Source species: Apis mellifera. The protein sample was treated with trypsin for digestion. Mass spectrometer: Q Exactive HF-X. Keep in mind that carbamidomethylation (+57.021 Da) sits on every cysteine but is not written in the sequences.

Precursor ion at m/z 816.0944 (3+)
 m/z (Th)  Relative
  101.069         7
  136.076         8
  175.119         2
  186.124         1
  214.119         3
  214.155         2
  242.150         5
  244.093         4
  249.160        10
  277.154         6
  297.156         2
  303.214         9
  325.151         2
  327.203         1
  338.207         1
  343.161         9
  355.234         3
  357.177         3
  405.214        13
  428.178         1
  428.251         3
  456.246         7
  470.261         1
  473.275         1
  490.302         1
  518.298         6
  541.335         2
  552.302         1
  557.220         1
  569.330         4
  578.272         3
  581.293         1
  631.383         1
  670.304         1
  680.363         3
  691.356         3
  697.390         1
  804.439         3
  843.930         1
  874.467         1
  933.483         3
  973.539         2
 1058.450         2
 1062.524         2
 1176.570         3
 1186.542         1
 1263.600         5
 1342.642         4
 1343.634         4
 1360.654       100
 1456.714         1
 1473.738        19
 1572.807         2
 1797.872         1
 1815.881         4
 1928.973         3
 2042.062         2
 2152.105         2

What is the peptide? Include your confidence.
YLQLIENVIPSNEELICDKR - 0.99

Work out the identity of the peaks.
[(1360.654, "y_11+"), (1473.738, "y_12+"), (405.214, "b_3+"), (249.160, "a_2+"), (303.214, "y_2+"), (343.161, "int(ENV)"), (136.076, "imm(Y)"), (456.246, "int(IENV)"), (277.154, "b_2+"), (518.298, "b_4+"), (1263.600, "y_10+"), (242.150, "int(LQ)"), (1815.881, "y_15+"), (244.093, "int(EN)"), (1343.634, "y_11-NH3+"), (1342.642, "y_11-H2O+"), (578.272, "y_4+"), (1928.973, "y_16+"), (357.177, "int(IEN)"), (804.439, "y_6+"), (933.483, "y_7+"), (691.356, "y_5+"), (1176.570, "y_9+"), (214.119, "int(NV)"), (355.234, "int(LQL)"), (2152.105, "y_18-H2O+"), (214.155, "int(LQ-CO)"), (2042.062, "y_17+"), (325.151, "int(ENV-H2O)"), (973.539, "b_8+"), (1572.807, "y_13+"), (1062.524, "y_8+"), (175.119, "y_1+"), (1797.872, "y_15-H2O+"), (670.304, "int(PSNEEL)"), (557.220, "int(PSNEE)"), (186.124, "int(NV-CO)"), (631.383, "b_5+"), (1456.714, "y_12-NH3+"), (327.203, "int(NVI)"), (490.302, "a_4+"), (874.467, "b_7+"), (428.178, "int(PSNE)"), (470.261, "int(LIEN)"), (843.930, "y_14++")]

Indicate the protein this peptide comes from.
Venom acid phosphatase Acph-1 (Q5BLY5), residues 339 to 358 (not unique: other genes encoding it, 1).

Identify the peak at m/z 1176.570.
The ion at m/z 1176.570 is y_9+, corresponding to the last 9 residues (NEELICDKR), charge 1+.

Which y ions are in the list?
y1, y2, y4, y5, y6, y7, y8, y9, y10, y11, y12, y13, y14, y15, y16 and y17.

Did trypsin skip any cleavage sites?
1, after K19.